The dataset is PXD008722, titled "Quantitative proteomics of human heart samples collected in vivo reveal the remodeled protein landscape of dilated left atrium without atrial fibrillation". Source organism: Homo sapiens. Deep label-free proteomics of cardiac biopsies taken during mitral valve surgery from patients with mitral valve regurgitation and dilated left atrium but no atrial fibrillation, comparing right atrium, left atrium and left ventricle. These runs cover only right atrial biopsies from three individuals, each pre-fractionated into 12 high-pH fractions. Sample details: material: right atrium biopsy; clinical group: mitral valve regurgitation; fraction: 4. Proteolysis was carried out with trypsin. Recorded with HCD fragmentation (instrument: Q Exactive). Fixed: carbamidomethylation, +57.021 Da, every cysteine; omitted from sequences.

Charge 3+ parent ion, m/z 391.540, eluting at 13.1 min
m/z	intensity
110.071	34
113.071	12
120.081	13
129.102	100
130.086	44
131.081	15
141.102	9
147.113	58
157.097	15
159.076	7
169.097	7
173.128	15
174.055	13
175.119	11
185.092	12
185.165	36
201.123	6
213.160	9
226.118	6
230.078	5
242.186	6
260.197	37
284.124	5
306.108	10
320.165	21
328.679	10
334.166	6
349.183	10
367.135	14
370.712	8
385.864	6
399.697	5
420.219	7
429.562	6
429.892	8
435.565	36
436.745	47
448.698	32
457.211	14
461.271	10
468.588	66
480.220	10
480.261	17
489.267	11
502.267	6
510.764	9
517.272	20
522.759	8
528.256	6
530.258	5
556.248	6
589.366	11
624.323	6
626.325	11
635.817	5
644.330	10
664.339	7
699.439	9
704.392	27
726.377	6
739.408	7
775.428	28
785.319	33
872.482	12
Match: KSW(+31.99)LHNDLK
Assignment confidence: very likely, 85%
Other candidates: anything else (long shot, 15%)
Elemental formula: C52H81N15O16
Calculated mass: 1171.5986 Da
Share of listed intensity explained: 39%
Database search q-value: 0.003
From protein: NADH-ubiquinone oxidoreductase 75 kDa subunit, mitochondrial (NDUFS1, P28331)
Position in protein: 420-428
Neutral mass: 1171.598 Da
Fragment ions:
129.102,y1-H2O
147.113,y1
130.086,y1-NH3
260.197,y2
110.071,immonium H
448.698,b7-NH3++
367.135,int HND
457.211,b7++
626.325,y5
489.267,y4
480.220,int LHND
522.759,y8++
739.408,y6
385.864,parent-NH3+++
556.248,int SW(+31.99)LH
242.186,y2-H2O
334.166,b5-NH3++
530.258,b4-NH3
399.697,b6++